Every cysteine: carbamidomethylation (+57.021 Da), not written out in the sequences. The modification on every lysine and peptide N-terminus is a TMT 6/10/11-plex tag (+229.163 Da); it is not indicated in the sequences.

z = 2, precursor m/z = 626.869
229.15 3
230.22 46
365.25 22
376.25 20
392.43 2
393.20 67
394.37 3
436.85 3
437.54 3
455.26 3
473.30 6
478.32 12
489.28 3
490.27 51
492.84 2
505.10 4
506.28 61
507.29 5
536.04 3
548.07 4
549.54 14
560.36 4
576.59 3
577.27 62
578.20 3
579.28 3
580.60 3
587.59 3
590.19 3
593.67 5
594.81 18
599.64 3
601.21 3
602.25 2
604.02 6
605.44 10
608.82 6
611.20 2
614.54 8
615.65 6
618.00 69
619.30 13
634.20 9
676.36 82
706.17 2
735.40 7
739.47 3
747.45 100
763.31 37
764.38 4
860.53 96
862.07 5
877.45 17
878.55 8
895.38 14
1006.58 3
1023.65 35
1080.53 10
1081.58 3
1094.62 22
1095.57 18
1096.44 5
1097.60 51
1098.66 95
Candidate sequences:
1. YLAGENK (99%)
Calculated monoisotopic mass: 1251.7229 Da
Order not shown by the fragments: none
Identified fragments: 365.25 a1, 376.25 y1, 393.20 b1, 394.37 b1+i, 473.30 y2-17, 478.32 a2, 490.27 y2, 506.28 b2, 507.29 b2+i, 577.27 b3, 578.20 b3+i, 618.00 prec-18^2, 619.30 y3, 676.36 y4, 735.40 a5, 747.45 y5, 763.31 b5, 764.38 b5+i, 860.53 y6, 877.45 b6, 878.55 b6+i

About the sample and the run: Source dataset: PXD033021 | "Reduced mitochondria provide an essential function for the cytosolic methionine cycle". Species of origin: Paratrimastix pyriformis. Sample details: material: cells; tmt channels: differential centrifugation subcellular fractions (LOPIT). Proteins were subjected to digestion with trypsin. Which instrument and fragmentation? Orbitrap Fusion and CID. Fragment m/z values are accurate only to about 0.5.